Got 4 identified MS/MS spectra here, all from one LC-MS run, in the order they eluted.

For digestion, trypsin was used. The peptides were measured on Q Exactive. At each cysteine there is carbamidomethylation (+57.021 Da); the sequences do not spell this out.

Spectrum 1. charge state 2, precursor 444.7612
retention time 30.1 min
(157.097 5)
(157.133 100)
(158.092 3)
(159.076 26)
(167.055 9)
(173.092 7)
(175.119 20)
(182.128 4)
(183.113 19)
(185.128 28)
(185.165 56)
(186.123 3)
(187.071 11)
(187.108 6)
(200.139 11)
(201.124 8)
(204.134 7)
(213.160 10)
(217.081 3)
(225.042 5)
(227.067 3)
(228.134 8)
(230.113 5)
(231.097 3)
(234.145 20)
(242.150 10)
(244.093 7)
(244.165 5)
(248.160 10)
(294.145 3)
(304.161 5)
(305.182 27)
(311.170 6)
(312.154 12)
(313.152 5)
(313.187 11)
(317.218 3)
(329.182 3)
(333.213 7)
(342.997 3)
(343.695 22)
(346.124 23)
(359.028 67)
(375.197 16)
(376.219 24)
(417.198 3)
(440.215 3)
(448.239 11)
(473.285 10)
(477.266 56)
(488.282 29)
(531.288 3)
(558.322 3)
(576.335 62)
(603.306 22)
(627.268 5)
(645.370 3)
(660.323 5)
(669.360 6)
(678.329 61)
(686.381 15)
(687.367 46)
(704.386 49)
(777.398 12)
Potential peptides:
1) ALQVTAGTK [0.95]
Matched peaks:
157.13,a_2
159.08,internal-GT
173.09,internal-TA
183.11,internal-VT-H2O
185.13,b_2
200.14,internal-QV-CO
201.12,internal-VT
228.13,internal-QV
230.11,internal-TAG
242.15,internal-LQ
248.16,y_2
305.18,y_3
311.17,internal-QVT-H2O
313.19,b_3
329.18,internal-QVT
343.70,y_7-H2O²⁺
376.22,y_4
477.27,y_5
558.32,y_6-H2O
576.34,y_6
686.38,y_7-H2O
687.37,y_7-NH3

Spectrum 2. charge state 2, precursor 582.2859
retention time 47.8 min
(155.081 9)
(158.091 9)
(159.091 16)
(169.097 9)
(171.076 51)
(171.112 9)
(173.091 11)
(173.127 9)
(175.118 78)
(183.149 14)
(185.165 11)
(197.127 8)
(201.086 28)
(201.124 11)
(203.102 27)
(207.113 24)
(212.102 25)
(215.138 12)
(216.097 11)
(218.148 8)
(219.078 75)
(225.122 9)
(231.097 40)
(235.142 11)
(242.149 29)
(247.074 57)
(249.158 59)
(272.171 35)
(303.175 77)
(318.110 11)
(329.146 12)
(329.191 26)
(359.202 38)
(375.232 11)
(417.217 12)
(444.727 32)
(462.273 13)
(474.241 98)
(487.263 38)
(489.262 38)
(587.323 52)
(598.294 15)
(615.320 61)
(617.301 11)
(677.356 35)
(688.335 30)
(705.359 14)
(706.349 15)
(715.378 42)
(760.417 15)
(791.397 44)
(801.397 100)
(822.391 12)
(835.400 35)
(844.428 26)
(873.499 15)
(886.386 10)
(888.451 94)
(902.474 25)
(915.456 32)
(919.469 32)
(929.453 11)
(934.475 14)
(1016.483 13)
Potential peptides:
1) FSQWQQSPR [0.99]
Matched peaks:
158.09,y_1-NH3
159.09,imm. W
175.12,y_1
207.11,a_2
272.17,y_2
359.20,y_3
487.26,y_4
598.29,y_5-NH3
615.32,y_5
801.40,y_6
929.45,y_7
1016.48,y_8

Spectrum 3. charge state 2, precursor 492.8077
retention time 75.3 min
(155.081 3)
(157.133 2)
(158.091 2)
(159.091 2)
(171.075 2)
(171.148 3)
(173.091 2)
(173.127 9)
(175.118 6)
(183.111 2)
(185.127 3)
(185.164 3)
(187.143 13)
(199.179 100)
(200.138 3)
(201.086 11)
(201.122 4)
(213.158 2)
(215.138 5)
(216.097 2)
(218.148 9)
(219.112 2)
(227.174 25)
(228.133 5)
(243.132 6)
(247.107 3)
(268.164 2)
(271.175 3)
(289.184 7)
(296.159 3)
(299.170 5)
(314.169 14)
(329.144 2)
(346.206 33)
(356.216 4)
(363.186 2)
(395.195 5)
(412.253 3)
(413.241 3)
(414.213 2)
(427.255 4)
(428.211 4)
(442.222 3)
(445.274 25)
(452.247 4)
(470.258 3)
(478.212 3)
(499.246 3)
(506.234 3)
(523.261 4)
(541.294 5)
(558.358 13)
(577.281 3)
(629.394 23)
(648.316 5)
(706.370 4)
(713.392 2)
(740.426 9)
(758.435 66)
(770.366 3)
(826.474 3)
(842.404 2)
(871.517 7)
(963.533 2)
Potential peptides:
1) LIEAIVGAAK [0.99]
Matched peaks:
157.13,internal-AI-CO
173.09,internal-EA-CO
185.13,internal-AI
185.16,internal-IV-CO
199.18,a_2
200.14,y_2-H2O
201.09,internal-EA
201.12,y_2-NH3
213.16,internal-IV
215.14,internal-IE-CO
218.15,y_2
227.17,b_2
228.13,internal-VGA
243.13,internal-IE
271.18,y_3-H2O
289.18,y_3
296.16,internal-IEA-H2O
299.17,internal-VGAA
314.17,internal-IEA
346.21,y_4
356.22,b_3
427.26,b_4
445.27,y_5
558.36,y_6
629.39,y_7
740.43,y_8-H2O
758.44,y_8
871.52,y_9

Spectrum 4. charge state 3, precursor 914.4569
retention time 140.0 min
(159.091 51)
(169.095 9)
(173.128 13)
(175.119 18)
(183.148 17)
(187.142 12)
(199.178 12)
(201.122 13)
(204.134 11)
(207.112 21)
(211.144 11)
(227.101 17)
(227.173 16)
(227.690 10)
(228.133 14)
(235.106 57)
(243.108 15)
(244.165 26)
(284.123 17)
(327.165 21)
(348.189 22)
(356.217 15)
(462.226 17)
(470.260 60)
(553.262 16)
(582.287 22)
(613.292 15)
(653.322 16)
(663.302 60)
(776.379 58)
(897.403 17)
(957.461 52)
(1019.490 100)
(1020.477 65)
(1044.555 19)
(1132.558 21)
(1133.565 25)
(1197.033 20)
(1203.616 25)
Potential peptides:
1) SFLGPEPSAAPIENQALGWLNSNGSGK [0.90]
Matched peaks:
159.09,imm. W
169.10,internal-AP
183.15,internal-PI-CO
204.13,y_2
207.11,a_2
211.14,internal-PI
227.10,internal-PE
228.13,internal-LN
235.11,b_2
243.11,internal-NQ
284.12,internal-GPE
327.17,internal-PSAA
348.19,b_3
462.23,y_5
582.29,internal-PIENQ
613.29,b_6-H2O
653.32,internal-PIENQA
663.30,y_7
776.38,y_8
957.46,b_10
1019.49,y_10
1132.56,y_11
1133.57,y_11+i
1203.62,y_12